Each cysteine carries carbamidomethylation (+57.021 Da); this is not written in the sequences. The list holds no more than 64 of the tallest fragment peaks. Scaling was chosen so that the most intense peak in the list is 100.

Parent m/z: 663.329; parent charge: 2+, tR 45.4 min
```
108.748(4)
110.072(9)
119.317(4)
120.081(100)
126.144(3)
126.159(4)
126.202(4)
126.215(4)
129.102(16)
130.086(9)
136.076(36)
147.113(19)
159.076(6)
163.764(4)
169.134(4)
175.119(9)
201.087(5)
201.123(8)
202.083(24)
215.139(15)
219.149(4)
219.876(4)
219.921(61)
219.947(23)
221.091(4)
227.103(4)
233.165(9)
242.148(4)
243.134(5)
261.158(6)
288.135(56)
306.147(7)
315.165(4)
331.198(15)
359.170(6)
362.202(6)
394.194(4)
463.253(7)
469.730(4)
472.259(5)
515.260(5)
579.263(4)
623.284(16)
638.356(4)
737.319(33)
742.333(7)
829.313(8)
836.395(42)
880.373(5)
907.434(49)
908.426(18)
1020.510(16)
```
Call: GTFLAVNCTNTK, confident
Formula: C56H92N16O19S
Calculated mass: 1324.6445 Da
Share of listed intensity explained: 55%
Bond coverage: 9 of 11
Taxon: Drosophila melanogaster
Observed mass: 1324.643 Da
Residues whose order the peaks leave open: G1-T2, N10-T11
Peak identities:
147.113 → y1
362.202 → y3
463.253 → y4
623.284 → y5
737.319 → y6
836.395 → y7
907.434 → y8
1020.510 → y9
159.076 → b2
306.147 → b3
129.102 → y1-H2O
130.086 → y1-NH3
288.135 → b3-H2O
472.259 → b5-H2O
233.165 → FL-CO internal
261.158 → FL internal
120.081 → immonium F

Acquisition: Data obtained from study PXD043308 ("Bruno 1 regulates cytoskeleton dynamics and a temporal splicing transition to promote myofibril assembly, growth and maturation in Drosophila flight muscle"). Sample source (organism): Drosophila melanogaster. Sample details: material: flight muscle. The digesting enzyme was trypsin. Instrument used: Q Exactive HF. Fragmentation used: HCD.